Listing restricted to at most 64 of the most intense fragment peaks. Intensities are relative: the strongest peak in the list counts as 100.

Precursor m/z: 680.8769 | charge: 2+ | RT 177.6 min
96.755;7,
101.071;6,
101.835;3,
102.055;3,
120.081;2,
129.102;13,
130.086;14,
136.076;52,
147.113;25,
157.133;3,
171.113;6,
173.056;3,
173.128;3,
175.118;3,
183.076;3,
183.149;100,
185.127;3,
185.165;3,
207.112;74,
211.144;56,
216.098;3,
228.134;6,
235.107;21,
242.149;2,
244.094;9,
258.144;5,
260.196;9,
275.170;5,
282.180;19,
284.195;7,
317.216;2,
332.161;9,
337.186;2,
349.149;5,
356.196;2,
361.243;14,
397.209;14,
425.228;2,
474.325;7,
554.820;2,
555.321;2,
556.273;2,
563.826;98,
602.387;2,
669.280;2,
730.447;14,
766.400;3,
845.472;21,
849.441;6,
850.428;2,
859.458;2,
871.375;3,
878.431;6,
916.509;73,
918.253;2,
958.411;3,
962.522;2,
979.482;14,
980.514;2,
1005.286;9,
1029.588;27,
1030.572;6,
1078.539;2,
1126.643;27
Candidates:
1) AYPLADQQLTIK (confidence 99%)
PTMs: none
Molecular formula: C62H101N15O19
Monoisotopic mass: 1359.7398 Da
Bonds covered: 10 of 11
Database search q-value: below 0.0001
Source protein: Hoip-prov protein (TRIADDRAFT_51156, B3SCL5)
Location: 15-26
Residues whose order the peaks leave open: A1-Y2
Matched peaks: 147.113 y1 +K, 260.196 y2 +I, 361.243 y3 +T, 474.325 y4 +L, 602.387 y5 +Q, 730.447 y6 +Q, 845.472 y7 +D, 916.509 y8 +A, 1029.588 y9 +L, 1126.643 y10 +P, 563.826 y10++, 235.107 b2 +AY, 332.161 b3 +P, 129.102 y1-H2O, 130.086 y1-NH3, 554.820 y10-H2O++, 207.112 a2, 157.133 internal LA-CO, 183.149 internal PL-CO, 185.127 internal LA, 211.144 internal PL, 216.098 internal DQ-CO, 242.149 internal QL, 244.094 internal DQ, 282.180 internal PLA, 397.209 internal PLAD, 101.071 imm(Q), 136.076 imm(Y), 555.321 y10-H2O++ isotope

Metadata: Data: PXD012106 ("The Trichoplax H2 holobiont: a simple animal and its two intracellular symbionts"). The origin of the sample is Trichoplax sp. H2. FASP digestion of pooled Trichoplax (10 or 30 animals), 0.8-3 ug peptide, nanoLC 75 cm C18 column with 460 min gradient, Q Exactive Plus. Experimental condition: material: whole animals. The proteins underwent trypsin digestion. Fragmentation: HCD.